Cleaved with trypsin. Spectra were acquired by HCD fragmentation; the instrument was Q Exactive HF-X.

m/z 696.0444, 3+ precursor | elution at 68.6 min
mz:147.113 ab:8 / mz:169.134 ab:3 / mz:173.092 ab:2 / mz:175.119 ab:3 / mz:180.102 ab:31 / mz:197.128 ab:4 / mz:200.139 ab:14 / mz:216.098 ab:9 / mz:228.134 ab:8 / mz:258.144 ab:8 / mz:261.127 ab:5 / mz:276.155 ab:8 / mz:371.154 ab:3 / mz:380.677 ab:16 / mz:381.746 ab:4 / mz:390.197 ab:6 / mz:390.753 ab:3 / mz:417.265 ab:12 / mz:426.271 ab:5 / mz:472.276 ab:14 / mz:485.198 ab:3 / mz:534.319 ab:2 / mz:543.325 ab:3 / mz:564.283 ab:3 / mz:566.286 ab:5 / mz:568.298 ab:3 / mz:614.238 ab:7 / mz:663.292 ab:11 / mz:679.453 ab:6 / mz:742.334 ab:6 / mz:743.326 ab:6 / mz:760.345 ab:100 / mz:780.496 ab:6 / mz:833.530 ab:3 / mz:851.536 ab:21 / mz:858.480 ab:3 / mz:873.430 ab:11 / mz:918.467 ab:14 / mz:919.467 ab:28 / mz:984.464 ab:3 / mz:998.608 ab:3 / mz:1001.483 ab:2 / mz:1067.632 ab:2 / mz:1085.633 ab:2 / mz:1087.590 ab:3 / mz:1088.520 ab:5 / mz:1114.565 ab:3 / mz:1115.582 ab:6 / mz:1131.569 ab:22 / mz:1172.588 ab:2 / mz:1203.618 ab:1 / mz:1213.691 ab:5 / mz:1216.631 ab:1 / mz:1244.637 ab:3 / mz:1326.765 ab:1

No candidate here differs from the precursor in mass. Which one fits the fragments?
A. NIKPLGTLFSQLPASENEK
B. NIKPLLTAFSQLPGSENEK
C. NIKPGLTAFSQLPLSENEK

Choice B, NIKPLLTAFSQLPGSENEK. Count of matched b and y ions: 4 for A, 20 for B and 4 for C.

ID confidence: 99%
Matched peaks:
* 147.113 = y1
* 276.155 = y2
* 390.197 = y3
* 663.292 = y6
* 760.345 = y7
* 380.677 = y7^2+
* 873.430 = y8
* 1001.483 = y9
* 1088.520 = y10
* 228.134 = b2
* 679.453 = b6
* 780.496 = b7
* 390.753 = b7^2+
* 851.536 = b8
* 426.271 = b8^2+
* 998.608 = b9
* 1085.633 = b10
* 543.325 = b10^2+
* 1213.691 = b11
* 1326.765 = b12
* 258.144 = y2-H2O
* 742.334 = y7-H2O
* 743.326 = y7-NH3
* 984.464 = y9-NH3
* 381.746 = b7-H2O^2+
* 833.530 = b8-H2O
* 417.265 = b8-H2O^2+
* 1067.632 = b10-H2O
* 534.319 = b10-H2O^2+
* 200.139 = a2
* 173.092 = internal TA
* 216.098 = internal SQ
* 371.154 = internal PGSE
* 485.198 = internal PGSEN
* 614.238 = internal PGSENE